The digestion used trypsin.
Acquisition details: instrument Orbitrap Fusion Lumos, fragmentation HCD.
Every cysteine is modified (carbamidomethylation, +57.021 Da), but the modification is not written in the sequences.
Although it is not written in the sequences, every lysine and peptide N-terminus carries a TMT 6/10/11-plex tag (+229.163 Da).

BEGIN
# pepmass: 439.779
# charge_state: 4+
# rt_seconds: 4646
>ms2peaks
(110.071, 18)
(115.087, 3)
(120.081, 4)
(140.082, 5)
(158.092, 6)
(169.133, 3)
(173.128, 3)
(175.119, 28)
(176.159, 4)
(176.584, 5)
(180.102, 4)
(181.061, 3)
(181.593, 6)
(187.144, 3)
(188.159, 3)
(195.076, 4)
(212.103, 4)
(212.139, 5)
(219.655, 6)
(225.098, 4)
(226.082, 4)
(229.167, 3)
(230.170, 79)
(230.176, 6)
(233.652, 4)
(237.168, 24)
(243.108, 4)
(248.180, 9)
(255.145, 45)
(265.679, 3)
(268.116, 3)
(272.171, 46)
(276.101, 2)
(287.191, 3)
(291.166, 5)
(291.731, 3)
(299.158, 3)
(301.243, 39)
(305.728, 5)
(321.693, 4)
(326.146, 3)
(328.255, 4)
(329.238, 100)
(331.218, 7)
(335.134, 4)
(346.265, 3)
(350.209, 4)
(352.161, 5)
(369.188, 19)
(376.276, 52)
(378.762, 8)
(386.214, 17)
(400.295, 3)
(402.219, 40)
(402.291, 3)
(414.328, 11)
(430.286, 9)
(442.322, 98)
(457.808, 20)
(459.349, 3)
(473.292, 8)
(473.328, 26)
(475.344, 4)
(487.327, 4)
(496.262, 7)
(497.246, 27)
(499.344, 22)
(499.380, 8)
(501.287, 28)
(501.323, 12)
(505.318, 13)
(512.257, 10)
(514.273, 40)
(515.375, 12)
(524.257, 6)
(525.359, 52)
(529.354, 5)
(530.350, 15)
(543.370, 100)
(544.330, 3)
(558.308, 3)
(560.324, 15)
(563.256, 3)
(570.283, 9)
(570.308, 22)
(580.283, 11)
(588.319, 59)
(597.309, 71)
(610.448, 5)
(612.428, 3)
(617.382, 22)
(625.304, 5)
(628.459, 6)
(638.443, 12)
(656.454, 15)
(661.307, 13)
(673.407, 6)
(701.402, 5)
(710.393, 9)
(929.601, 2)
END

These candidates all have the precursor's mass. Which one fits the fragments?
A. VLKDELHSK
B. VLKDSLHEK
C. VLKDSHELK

B fits best. Tally of matched b and y ions: 5 for A, 8 for B and 6 for C.

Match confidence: 0.99
Assignments:
110.071 immonium H
230.170 tag ion
301.243 a1
321.693 y3 2+
329.238 b1
376.276 y1
400.295 b3 2+
414.328 a2
442.322 b2
457.808 b4 2+
501.323 b5 2+
505.318 y2
560.324 int(KDS)
673.407 int(LKDS)
Probable co-eluting peptide: VITIM[Oxidation]QNPR, 3+, precursor 439.59. Ions: y1 175.119, y2 272.171, y3 386.214, y4 514.273, b3 543.370, b4 656.454, y5 661.307